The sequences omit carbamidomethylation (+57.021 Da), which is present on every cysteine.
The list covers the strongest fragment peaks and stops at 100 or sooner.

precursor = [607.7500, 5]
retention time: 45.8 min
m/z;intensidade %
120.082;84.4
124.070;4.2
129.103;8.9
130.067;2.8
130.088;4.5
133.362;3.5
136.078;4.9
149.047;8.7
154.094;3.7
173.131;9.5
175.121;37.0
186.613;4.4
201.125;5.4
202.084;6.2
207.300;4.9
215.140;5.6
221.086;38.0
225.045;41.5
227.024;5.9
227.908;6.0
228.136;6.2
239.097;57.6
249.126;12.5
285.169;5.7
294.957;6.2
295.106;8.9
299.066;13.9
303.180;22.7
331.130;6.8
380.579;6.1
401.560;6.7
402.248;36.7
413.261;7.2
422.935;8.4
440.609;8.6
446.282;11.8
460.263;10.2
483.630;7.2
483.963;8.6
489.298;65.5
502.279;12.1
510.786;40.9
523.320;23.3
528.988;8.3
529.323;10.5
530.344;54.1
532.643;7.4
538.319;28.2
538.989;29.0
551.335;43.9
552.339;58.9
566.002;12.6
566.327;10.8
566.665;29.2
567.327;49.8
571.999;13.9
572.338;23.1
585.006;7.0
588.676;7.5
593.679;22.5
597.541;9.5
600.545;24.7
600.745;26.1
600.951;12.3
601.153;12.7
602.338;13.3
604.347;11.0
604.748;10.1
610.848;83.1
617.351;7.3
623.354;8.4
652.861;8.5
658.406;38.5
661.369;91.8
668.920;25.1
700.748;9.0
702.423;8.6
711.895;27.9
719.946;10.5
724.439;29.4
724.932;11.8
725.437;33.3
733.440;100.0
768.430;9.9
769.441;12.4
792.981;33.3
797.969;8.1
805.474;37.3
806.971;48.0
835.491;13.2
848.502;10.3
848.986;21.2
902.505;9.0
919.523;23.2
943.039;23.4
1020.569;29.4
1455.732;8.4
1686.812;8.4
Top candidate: QRKIQKDRLVAEFTTSLTNFQKVQR
Certainty: very strong, 99%
Theoretical neutral mass: 3033.6836 Da; Share of listed intensity explained: 58%; Bond coverage: 16 of 24; Protein: Syntaxin-7 (STX7, O15400); Position in protein: 85-109; Species: Homo sapiens
Fragment annotation: y1 175.121, y2 303.180, y3 402.248, y4 530.344, y5 658.406, y6 805.474, y7 919.523, y7(2+) 460.263, y8 1020.569, y8(2+) 510.786, y9(2+) 567.327, y10(2+) 610.848, y11(2+) 661.369, y12(2+) 711.895, b2 285.169, b3 413.261, b11(2+) 668.920, b11(3+) 446.282, b12(2+) 733.440, b12(3+) 489.298, b13(2+) 806.971, b13(3+) 538.319, b14(3+) 571.999, y8-NH3(2+) 502.279, y10-NH3(2+) 602.338, y11-NH3(2+) 652.861, b12-H2O(2+) 724.439, b12-NH3(2+) 724.932, b13-H2O(2+) 797.969, b14-H2O(2+) 848.502, b14-NH3(2+) 848.986, p-NH3(5+) 604.347, int(SL-CO) 173.131, int(SL) 201.125, int(LT) 215.140, int(VQ) 228.136, int(FT) 249.126, imm. F 120.082, b14(3+) 13C 572.338

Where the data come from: The sample comes from Homo sapiens. Protease for the digest: trypsin. The technique used to fragment the peptides was HCD.